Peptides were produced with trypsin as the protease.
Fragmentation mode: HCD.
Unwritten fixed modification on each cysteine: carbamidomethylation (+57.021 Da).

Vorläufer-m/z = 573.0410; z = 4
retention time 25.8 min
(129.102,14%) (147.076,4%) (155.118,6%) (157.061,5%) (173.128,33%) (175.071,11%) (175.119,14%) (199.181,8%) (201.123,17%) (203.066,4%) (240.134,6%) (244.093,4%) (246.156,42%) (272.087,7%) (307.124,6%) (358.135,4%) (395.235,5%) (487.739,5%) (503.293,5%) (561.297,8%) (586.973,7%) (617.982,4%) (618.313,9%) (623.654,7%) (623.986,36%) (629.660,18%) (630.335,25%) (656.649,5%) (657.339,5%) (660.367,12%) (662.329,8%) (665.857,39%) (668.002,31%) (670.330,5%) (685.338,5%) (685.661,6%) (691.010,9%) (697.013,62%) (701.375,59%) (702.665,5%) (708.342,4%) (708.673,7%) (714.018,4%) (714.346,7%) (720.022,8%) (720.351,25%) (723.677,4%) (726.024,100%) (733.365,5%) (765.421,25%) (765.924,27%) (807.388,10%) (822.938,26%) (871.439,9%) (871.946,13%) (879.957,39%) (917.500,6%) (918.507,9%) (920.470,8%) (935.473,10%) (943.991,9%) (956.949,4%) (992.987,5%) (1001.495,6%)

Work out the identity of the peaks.
internal SS-CO at 147.08; internal SS-H2O at 157.06; a2+ at 173.13; internal SS at 175.07; y1+ at 175.12; b2+ at 201.12; internal SD at 203.07; internal DQ at 244.09; y2+ at 246.16; internal DQN at 358.14; y4+ at 503.29; y16+++ at 586.97; y17+++ at 629.66; y11++ at 630.34; y12-NH3++ at 657.34; y12++ at 665.86; y18+++ at 668.00; y19+++ at 697.01; y13++ at 701.38; b14++ at 708.34; y20+++ at 726.02; y14++ at 765.42; y14++ iso1 at 765.92; y15++ at 822.94; y16-NH3++ at 871.44; y16-NH3++ iso1 at 871.95; y16++ at 879.96; y17-NH3++ at 935.47; y17++ at 943.99; y18-NH3++ at 992.99; y18++ at 1001.50

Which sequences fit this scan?
LSSDQNDKAASAAREELKEAR (very strong, 99%)

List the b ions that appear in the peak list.
b2 and b14.

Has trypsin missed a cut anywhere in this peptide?
The missed-cleavage count is 3, with no cut after K8, R14 and K18.

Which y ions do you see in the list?
y1, y2, y4, y11, y12, y13, y14, y15, y16, y17, y18, y19 and y20.

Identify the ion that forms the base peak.
m/z 726.024 is due to y20+++, that is, the last 20 residues (SSDQNDKAASAAREELKEAR), charge 3+.